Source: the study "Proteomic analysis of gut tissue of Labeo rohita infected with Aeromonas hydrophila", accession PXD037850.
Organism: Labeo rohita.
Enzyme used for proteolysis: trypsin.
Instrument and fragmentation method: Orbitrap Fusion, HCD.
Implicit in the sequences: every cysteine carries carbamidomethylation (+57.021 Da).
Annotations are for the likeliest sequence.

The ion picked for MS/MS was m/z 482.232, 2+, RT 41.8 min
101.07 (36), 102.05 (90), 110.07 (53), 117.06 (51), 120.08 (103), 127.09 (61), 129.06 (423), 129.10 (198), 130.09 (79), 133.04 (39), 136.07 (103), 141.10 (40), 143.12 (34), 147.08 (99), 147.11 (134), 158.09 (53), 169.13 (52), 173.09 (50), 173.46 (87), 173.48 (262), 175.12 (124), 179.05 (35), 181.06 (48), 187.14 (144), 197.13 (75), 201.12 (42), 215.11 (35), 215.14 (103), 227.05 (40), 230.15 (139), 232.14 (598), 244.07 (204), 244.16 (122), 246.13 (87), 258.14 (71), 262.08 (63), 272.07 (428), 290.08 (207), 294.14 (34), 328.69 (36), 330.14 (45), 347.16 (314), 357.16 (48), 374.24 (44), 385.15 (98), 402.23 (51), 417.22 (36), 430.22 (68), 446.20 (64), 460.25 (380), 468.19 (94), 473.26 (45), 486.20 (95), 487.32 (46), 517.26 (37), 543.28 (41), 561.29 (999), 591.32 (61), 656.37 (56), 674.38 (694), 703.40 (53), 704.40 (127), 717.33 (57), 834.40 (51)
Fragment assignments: a(1) = 102.05 | immonium C(cam) = 133.04 | y(1)-NH3 = 158.09 | y(1) = 175.12 | internal-LT-CO = 187.14 | internal-LT-H2O = 197.13 | y(2)-NH3 = 215.11 | internal-LT = 215.14 | y(2) = 232.14 | a(2) = 262.08 | b(2)-H2O = 272.07 | b(2) = 290.08 | y(6)-H2O++ = 328.69 | y(3)-NH3 = 330.14 | y(3) = 347.16 | b(3)-H2O = 385.15 | y(4) = 460.25 | b(4)-H2O = 486.20 | y(5)-H2O = 543.28 | y(5) = 561.29 | y(6)-H2O = 656.37 | y(6) = 674.38 | y(7) = 834.40
ID: ECLTLDGR (99%)
PTMs: only the fixed ones | Theoretical neutral mass: 962.4491 Da | Matched intensity: 58% | Backbone bonds with an ion: 7 of 7 | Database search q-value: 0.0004 | From protein: Erythroid membrane-associated protein (H4Q32_000707, A0ABQ8LLX4) | Protein's organism: Labeo rohita | Neutral mass: 962.449 Da | Order taken from the database: none